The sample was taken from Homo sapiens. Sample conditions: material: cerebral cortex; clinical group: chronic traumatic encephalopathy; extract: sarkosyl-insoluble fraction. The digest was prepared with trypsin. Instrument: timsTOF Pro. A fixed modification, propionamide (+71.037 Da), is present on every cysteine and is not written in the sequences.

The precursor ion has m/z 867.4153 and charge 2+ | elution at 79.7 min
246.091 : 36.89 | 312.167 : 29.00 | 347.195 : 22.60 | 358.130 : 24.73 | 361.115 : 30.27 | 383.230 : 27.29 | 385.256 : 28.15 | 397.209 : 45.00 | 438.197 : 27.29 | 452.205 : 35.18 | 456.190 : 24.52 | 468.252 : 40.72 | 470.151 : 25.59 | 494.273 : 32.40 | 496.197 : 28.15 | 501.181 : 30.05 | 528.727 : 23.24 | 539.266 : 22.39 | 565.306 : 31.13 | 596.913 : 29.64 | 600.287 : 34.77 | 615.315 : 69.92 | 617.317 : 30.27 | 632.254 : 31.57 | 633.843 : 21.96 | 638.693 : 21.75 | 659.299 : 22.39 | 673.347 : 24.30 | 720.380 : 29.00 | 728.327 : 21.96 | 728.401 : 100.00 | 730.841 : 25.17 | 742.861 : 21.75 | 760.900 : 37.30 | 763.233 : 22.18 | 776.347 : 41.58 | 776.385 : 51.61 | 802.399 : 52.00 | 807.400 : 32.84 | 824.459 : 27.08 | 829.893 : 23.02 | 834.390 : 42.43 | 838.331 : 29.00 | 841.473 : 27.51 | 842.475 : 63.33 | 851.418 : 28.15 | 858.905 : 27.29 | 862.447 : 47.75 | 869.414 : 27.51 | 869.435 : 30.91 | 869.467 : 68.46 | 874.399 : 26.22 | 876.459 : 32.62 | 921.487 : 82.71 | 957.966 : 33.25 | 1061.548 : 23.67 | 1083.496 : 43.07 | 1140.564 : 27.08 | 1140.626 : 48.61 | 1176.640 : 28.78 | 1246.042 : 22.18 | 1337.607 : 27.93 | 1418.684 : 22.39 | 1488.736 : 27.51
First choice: MNSSCADILLFASYK
Est. probability: 99%
Mods: only the fixed ones
Elemental formula: C76H120N18O24S2
Calculated monoisotopic mass: 1732.8164 Da
Intensity explained: 24%
Bond coverage: 7 of 14
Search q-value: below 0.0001
From protein: Pre-mRNA-processing-splicing factor 8 (PRPF8, Q6P2Q9)
Location: 1622-1636
Residues whose order the peaks leave open: M1-N2, S3-C5, A6-I8, S13-K15
Assigned peaks: 397.209 (y3) | 468.252 (y4) | 615.315 (y5) | 728.401 (y6) | 841.473 (y7) | 1140.626 (y10) | 1488.736 (y13) | 246.091 (b2) | 1337.607 (b12) | 824.459 (y7-NH3) | 763.233 (b7-NH3) | 858.905 (prec-NH3++) | 361.115 (int CAD)